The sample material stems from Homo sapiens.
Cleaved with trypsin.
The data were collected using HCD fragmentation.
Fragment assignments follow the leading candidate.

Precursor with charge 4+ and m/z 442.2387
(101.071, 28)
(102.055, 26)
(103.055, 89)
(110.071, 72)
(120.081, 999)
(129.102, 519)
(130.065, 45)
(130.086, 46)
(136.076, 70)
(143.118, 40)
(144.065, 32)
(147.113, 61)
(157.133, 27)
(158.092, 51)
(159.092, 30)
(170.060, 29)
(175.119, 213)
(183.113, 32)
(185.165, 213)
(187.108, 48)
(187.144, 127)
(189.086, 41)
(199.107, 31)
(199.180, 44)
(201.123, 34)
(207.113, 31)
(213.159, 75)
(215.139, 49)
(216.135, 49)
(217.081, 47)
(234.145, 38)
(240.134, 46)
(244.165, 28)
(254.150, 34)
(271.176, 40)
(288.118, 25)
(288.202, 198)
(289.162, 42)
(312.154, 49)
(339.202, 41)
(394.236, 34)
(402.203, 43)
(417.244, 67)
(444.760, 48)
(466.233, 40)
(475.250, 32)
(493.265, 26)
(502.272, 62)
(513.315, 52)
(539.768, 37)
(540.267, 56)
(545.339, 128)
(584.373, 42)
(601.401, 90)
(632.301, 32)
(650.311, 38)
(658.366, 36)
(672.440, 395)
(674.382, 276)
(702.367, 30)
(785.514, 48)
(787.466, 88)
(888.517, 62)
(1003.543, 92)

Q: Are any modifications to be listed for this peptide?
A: No reportable modification.

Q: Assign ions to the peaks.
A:
- 175.12: y1
- 288.20: y2
- 417.24: y3
- 545.34: y4
- 674.38: y5
- 787.47: y6
- 394.24: y6²⁺
- 888.52: y7
- 444.76: y7²⁺
- 1003.54: y8
- 502.27: y8²⁺
- 702.37: y12²⁺
- 650.31: b6
- 158.09: y1-NH3
- 271.18: y2-NH3
- 493.27: y8-H2O²⁺
- 632.30: b6-H2O
- 207.11: a2
- 187.14: internal TI-CO
- 189.09: internal DT-CO
- 215.14: internal TI
- 216.14: internal SK
- 217.08: internal DT
- 288.12: internal ADT
- 102.06: E immonium
- 120.08: F immonium

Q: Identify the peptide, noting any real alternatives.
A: FSKADTIDTIEKEIR
Reliability: 0.99

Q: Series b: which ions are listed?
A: b6.

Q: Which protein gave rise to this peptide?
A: Ubiquitin carboxyl-terminal hydrolase 15 (USP15, Q9Y4E8), residues 152 to 166.